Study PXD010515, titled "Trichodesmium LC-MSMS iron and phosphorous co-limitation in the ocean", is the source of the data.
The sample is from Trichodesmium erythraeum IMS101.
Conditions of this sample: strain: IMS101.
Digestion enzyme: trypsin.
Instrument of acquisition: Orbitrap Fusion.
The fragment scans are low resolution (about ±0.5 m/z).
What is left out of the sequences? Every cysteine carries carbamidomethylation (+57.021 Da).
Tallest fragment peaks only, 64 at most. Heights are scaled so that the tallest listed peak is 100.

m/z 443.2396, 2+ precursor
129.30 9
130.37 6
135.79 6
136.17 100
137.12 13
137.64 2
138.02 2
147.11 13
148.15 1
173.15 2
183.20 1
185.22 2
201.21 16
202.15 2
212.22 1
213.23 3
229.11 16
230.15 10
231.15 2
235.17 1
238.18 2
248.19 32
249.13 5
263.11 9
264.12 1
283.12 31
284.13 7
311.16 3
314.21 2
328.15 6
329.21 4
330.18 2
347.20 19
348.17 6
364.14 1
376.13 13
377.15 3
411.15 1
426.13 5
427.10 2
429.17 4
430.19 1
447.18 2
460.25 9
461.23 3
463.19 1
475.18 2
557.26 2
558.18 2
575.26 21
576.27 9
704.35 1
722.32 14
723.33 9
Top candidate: YFDIVTK - confident, 99%
Elemental formula: C43H64N8O12
Share of listed intensity explained: 37%
Precursor neutral mass: 884.465 Da
Residues whose order the peaks leave open: none
Explained peaks: y1 at 147.11 | y2 at 248.19 | y3 at 347.20 | y4 at 460.25 | y5 at 575.26 | y6 at 722.32 | b2 at 311.16 | b3 at 426.13 | y5-NH3 at 558.18 | a2 at 283.12 | b3 isotope at 427.10 | y4 isotope at 461.23 | y5 isotope at 576.27